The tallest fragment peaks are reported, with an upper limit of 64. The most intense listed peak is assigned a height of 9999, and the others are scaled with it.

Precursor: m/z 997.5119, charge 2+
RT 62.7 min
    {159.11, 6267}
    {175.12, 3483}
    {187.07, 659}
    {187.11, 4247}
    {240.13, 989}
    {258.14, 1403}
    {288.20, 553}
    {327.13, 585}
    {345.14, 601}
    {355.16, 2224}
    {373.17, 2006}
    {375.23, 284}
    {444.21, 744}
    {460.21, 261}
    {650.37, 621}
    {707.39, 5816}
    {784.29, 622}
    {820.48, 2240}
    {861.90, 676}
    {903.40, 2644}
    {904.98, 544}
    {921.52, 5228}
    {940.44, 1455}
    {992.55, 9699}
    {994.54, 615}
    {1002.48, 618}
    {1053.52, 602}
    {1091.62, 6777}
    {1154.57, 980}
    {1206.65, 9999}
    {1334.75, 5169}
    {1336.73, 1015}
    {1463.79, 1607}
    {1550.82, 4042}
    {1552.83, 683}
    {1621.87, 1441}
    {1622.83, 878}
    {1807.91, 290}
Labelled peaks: 1206.65 y11 | 992.55 y9 | 1091.62 y10 | 159.11 a2 | 707.39 y6 | 921.52 y8 | 1334.75 y12 | 187.11 b2 | 1550.82 y14 | 175.12 y1 | 903.40 b9 | 820.48 y7 | 355.16 b4-H2O | 373.17 b4 | 1463.79 y13 | 1621.87 y15 | 258.14 b3 | 240.13 b3-H2O | 444.21 b5 | 187.07 AD internal | 650.37 y5 | 1002.48 b10 | 345.14 ADAS internal | 288.20 y2 | 1807.91 y17 | 375.23 y3
Matches:
1. SVADASEKDVATLGFQSLR - 99%
Chemical formula: C85H140N24O31
Calculated mass: 1993.0116 Da
Intensity explained: 90%
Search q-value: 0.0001
Neutral mass: 1993.009 Da
Residues the ladder does not order: S1-V2, F15-Q16

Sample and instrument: Source organism: Arabidopsis thaliana. Conditions of this sample: strain: Col-0; material: roots; treatment: naphthyl acetic acid; dose: 5 µM; time: 3 days after treatment (17 days growth); medium: 0.3x Murashige and Skoog, 1% sucrose, liquid; extract: anti-GFP co-immunoprecipitation of crosslinked microsomes. The protease used was trypsin. Acquired on Q Exactive.